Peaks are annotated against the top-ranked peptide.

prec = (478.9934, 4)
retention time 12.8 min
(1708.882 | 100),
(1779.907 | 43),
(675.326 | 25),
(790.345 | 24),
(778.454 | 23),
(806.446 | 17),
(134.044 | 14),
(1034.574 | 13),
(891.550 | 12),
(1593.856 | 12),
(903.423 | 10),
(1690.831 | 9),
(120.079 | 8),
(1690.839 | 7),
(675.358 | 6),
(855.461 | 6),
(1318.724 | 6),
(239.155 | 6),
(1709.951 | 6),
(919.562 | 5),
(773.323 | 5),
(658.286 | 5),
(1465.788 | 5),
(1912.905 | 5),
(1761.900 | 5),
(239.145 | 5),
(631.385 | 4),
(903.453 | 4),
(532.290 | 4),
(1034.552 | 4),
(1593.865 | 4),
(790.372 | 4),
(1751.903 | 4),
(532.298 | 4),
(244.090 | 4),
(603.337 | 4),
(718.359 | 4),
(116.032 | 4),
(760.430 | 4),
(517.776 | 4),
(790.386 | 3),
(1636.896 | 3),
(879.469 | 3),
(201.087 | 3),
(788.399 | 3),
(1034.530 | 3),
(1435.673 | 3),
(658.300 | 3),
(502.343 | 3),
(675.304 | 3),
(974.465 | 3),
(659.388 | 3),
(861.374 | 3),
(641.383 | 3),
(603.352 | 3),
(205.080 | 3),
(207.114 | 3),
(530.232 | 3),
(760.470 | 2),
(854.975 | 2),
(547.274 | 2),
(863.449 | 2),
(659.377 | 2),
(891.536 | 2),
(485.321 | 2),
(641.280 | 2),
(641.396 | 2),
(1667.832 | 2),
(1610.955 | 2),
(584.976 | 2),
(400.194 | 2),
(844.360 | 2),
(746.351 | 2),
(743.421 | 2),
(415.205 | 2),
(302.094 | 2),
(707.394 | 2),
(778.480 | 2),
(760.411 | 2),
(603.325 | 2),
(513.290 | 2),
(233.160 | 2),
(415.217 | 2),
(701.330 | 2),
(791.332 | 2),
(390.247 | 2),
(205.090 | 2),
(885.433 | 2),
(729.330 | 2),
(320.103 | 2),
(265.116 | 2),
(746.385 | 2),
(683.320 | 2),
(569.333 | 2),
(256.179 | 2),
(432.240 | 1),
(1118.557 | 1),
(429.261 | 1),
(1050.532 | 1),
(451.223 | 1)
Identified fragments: 134.044 -> y1 +D | 205.080 -> y2 +A | 320.103 -> y3 +D | 256.179 -> b2 +VR | 485.321 -> b4 +KT | 659.388 -> b6 +SS | 806.446 -> b7 +F | 1034.552 -> b9 +LD | 517.776 -> b9^2+ | 1318.724 -> b11 +QR | 1465.788 -> b12 +F | 1593.856 -> b13 +Q | 1708.882 -> b14 +D | 1779.907 -> b15 +A | 116.032 -> y1-H2O | 302.094 -> y3-H2O | 861.374 -> y7-H2O | 239.155 -> b2-NH3 | 120.079 -> b2-NH3^2+ | 641.383 -> b6-H2O | 1690.839 -> b14-H2O | 1761.900 -> b15-H2O | 631.385 -> a6 | 778.454 -> a7 | 1751.903 -> a15 | 244.090 -> internal DQ | 400.194 -> internal DQR
Peptide: VRKTSSFLDQRFQDAD, 99%
Modifications: none | Formula: C82H129N25O28 | Calculated mass: 1911.9439 Da | Backbone bonds with an ion: 10 of 15 | Protein: Endothelin-converting enzyme 1 (ECE1, P42892) | Residues: 399-414 | Taxon: Homo sapiens

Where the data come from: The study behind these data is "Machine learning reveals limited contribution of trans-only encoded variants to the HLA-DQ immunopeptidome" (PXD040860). Species of origin: Homo sapiens. Sample conditions: run type: fraction series; material: HLA-homozygous B lymphoblastoid cells; medium: RPMI with 15% fetal bovine serum and sodium pyruvate; extract: HLA-DQ-bound peptides (SPVL3 antibody affinity eluate); fraction: RP-HPLC fraction 19. Take into account that no protease digestion was applied to these peptides. Instrument = TripleTOF 5600.